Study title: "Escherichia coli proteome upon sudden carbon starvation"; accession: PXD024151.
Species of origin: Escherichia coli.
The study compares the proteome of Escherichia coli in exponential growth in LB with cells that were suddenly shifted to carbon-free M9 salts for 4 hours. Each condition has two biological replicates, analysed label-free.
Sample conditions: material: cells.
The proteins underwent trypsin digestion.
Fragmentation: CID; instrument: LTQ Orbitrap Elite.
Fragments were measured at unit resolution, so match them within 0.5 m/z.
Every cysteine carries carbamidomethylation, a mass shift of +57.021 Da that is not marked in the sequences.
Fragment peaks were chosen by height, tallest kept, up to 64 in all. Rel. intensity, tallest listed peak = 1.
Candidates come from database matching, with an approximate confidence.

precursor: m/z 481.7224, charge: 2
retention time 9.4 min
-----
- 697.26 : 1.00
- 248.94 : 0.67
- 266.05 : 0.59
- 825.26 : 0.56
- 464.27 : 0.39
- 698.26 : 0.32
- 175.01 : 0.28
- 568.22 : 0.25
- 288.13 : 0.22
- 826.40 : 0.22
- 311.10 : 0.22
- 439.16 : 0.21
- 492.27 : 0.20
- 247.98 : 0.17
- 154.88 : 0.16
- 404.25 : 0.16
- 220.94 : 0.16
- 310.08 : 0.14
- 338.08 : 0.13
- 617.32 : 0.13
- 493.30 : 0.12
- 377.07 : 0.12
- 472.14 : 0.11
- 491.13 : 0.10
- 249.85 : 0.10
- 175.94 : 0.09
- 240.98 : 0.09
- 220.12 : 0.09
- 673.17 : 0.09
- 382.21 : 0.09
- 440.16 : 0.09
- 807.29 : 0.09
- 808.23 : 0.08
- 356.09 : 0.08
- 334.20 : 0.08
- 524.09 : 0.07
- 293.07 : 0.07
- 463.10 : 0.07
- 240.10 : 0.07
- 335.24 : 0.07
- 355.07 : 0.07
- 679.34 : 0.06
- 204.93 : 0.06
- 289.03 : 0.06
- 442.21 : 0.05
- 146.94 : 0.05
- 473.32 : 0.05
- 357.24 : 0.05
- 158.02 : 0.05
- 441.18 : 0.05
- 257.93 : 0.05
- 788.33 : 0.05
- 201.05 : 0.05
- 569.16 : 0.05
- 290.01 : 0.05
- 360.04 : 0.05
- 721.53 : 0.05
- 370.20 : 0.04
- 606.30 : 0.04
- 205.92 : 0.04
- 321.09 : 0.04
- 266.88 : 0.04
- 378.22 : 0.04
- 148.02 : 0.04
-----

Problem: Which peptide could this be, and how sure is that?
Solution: HQEETYR
Match probability: 0.99
Runners-up: none found

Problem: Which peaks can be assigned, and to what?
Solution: 158.02: y1-NH3, 175.01: y1, 247.98: b2-H2O, 248.94: b2-NH3, 266.05: b2, 321.09: y2-NH3, 338.08: y2, 377.07: b3-H2O, 439.16: y3, 440.16: y3 iso1, 524.09: b4, 568.22: y4, 569.16: y4 iso1, 679.34: y5-H2O, 697.26: y5, 698.26: y5 iso1, 788.33: b6, 807.29: y6-H2O, 825.26: y6, 826.40: y6 iso1

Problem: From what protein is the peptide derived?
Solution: Protein HemX (hemX, P09127), residues 297 to 303.

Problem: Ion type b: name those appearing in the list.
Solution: b2, b4 and b6.

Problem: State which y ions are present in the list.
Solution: y1, y2, y3, y4, y5 and y6.